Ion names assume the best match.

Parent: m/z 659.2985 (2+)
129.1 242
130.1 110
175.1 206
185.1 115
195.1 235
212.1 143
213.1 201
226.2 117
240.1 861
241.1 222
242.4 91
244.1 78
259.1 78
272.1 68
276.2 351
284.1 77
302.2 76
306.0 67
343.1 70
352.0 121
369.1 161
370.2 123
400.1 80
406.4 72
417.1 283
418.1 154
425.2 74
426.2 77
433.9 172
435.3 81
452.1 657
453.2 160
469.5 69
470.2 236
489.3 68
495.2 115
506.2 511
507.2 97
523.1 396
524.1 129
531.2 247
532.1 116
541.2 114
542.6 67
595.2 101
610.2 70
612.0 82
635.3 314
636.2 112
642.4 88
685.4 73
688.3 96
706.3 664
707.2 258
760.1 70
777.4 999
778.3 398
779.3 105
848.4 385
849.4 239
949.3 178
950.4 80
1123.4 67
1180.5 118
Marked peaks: 777.4 = y7, 240.1 = b2, 706.3 = y6, 452.1 = b4-H2O, 506.2 = y4, 778.3 = y7 iso1, 523.1 = b5-H2O, 848.4 = y8, 276.2 = y2, 635.3 = y5, 707.2 = y6 iso1, 849.4 = y8 iso1, 470.2 = b4, 175.1 = y1, 949.3 = y9, 369.1 = b3, 212.1 = a2, 541.2 = b5, 636.2 = y5 iso1, 595.2 = b6-NH3, 507.2 = y4 iso1, 688.3 = y6-H2O, 950.4 = y9 iso1, 259.1 = y2-NH3, 425.2 = y8++, 489.3 = y4-NH3
ID: (-nh3)-QQETAAAETETR
Conf.: 0.99
PTMs: ammonia loss on the N-terminus | Mass error: -1.5 ppm | Matched intensity: 63% | Bonds covered: 9 of 11 | Protein: Neurosecretory protein VGF (Vgf, P20156) | Residues: 180-191

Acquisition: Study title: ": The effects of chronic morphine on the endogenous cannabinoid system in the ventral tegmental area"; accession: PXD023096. Sample from Rattus norvegicus. Experimental condition: strain: Sprague Dawley; material: ventral tegmental area tissue; extract: RIPA lysate, SDS-PAGE in-gel trypsin digest. Data were collected on Orbitrap Fusion Lumos. Fragments were measured at unit resolution, so match them within 0.5 m/z.